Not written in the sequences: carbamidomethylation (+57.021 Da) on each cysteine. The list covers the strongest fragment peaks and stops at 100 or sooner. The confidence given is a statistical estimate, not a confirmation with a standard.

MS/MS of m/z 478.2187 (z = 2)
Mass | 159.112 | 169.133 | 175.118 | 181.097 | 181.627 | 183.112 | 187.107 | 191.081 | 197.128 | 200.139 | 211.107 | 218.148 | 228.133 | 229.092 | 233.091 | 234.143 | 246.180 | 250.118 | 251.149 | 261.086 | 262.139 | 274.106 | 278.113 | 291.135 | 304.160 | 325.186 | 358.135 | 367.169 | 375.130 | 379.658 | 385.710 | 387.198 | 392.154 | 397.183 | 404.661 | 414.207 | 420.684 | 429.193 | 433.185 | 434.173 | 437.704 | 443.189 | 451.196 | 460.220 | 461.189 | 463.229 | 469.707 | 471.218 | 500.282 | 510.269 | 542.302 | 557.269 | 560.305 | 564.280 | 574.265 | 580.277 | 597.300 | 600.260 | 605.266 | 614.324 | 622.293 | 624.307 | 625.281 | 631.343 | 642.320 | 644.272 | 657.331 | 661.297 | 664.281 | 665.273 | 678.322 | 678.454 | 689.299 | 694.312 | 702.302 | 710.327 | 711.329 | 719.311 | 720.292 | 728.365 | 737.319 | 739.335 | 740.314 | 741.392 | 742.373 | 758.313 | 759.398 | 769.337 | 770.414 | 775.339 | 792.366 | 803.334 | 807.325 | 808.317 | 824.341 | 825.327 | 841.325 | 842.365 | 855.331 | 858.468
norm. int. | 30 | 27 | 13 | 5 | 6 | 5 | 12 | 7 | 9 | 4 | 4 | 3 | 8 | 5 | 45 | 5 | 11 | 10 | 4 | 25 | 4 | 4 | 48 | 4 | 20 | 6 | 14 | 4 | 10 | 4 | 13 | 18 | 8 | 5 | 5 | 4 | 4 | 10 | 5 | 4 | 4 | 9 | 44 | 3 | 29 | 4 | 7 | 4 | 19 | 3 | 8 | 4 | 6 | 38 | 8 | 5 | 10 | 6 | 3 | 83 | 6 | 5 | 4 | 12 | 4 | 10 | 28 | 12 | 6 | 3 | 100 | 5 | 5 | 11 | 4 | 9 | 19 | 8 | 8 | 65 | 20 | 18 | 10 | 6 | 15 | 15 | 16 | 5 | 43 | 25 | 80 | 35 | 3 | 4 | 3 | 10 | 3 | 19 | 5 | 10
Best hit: YNNLM(ox)ER
Assignment confidence: 99%
Formula: C39H62N12O14S | Error: -0.1 ppm | Backbone bonds with an ion: 6 of 6 | Source protein: Vacuolar transporter chaperone complex subunit 2 (VTC2, P43585) | Residues: 72-78 | Species: Saccharomyces cerevisiae | Order taken from the database: none
Fragment assignments:
  175.118 y1
  304.160 y2
  451.196 y3
  564.280 y4
  678.322 y5
  792.366 y6
  278.113 b2
  392.154 b3
  387.198 y3-CH4SO
  433.185 y3-H2O
  434.173 y3-NH3
  500.282 y4-CH4SO
  614.324 y5-CH4SO
  661.297 y5-NH3
  728.365 y6-CH4SO
  775.339 y6-NH3
  261.086 b2-NH3
  375.130 b3-NH3
  250.118 a2
  469.707 precursor-NH3++

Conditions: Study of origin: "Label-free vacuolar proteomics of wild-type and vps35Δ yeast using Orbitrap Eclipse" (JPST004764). The sample was taken from Saccharomyces cerevisiae. Sample details: strain: BY4741; material: isolated vacuoles; genotype: vps35 deletion; time: stationary phase. Proteins were cut into peptides with trypsin. Acquisition details: instrument Orbitrap Eclipse, fragmentation HCD.